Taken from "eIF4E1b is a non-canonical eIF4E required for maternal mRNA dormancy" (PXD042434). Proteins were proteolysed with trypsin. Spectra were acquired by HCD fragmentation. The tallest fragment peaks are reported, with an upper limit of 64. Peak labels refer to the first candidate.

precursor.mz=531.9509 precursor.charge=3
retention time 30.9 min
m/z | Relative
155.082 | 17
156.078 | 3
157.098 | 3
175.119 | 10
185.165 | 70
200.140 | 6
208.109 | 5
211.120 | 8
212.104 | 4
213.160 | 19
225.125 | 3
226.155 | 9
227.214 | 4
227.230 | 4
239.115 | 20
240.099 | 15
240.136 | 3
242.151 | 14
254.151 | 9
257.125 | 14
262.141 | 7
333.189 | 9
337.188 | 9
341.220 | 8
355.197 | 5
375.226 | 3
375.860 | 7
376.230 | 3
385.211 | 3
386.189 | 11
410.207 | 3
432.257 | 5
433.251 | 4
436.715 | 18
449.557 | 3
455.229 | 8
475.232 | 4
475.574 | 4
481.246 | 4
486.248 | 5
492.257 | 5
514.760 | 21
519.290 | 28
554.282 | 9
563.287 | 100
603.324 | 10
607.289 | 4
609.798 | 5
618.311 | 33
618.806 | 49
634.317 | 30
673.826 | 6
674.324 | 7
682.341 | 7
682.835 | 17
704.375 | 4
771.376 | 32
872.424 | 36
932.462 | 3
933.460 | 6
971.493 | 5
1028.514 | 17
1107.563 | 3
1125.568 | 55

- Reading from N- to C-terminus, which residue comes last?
  R = arginine.

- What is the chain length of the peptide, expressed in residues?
  A total of 15 residues.

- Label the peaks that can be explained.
  175.119 → y1 +R
333.189 → y3 +GT
432.257 → y4 +V
519.290 → y5 +S
634.317 → y6 +N[Deamidated]
771.376 → y7 +H
386.189 → y7(2+)
872.424 → y8 +T
436.715 → y8(2+)
971.493 → y9 +V
486.248 → y9(2+)
1028.514 → y10 +G
514.760 → y10(2+)
1125.568 → y11 +P
563.287 → y11(2+)
213.160 → b2 +VL
341.220 → b3 +Q
1107.563 → y11-18
554.282 → y11-18(2+)
618.311 → y12-18(2+)
618.806 → y12-17(2+)
682.341 → y13-18(2+)
682.835 → y13-17(2+)
185.165 → a2
155.082 → int. PG
157.098 → int. GV
211.120 → int. TH-28
239.115 → int. TH
242.151 → int. LQ
254.151 → int. PGV
257.125 → int. QQ
355.197 → int. PGVT
492.257 → int. PGVTH
607.289 → int. PGVTHN[Deamidated]

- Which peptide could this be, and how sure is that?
  VLQQPGVTHN[Deamidated]SVGTR
Estimated confidence: almost certain, 99%

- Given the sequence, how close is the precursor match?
  The error is +2.4 ppm relative to the theoretical m/z of 531.9496.